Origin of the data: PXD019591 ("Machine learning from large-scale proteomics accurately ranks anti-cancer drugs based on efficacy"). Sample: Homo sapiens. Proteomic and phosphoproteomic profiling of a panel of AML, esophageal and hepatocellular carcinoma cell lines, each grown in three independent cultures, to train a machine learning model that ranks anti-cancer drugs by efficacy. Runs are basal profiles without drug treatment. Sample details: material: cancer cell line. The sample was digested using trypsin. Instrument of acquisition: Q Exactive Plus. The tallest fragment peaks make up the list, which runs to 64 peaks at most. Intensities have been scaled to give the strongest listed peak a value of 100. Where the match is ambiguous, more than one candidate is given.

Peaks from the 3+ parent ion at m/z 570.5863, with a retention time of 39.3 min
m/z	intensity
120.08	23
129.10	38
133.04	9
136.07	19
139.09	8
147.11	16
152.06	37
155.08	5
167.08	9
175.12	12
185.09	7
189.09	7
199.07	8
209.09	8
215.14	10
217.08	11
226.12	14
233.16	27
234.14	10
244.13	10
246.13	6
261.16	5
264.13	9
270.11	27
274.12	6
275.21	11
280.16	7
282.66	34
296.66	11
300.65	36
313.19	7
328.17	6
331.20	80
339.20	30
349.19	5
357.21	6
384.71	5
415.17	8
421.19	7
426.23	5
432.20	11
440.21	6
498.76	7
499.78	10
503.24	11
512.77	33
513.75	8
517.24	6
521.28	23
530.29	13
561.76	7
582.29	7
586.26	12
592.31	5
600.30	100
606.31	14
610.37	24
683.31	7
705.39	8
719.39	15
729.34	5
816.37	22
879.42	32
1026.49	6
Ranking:
* DKLC(cam)S(ph)PLSEPGDPSK | 99%
Elemental formula: C68H113N18O29PS
Mass error: -0.5 ppm
Bonds covered: 10 of 14
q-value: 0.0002
Protein's organism: Homo sapiens
Neutral mass: 1708.737 Da
Residues whose order the peaks leave open: D1-K2, S5-L7, G11-D12
Peak annotations: 129.10: y1-H2O, 133.04: immonium C(cam), 147.11: y1, 226.12: b2-H2O, 234.14: y2, 244.13: b2, 270.11: int. PGD, 300.65: y6++, 313.19: y3-H2O, 331.20: y3, 339.20: b3-H2O, 357.21: b3, 503.24: y5, 517.24: b4, 582.29: y6-H2O, 586.26: b5-H3PO4, 600.30: y6, 683.31: b6-H3PO4, 729.34: y7, 816.37: y8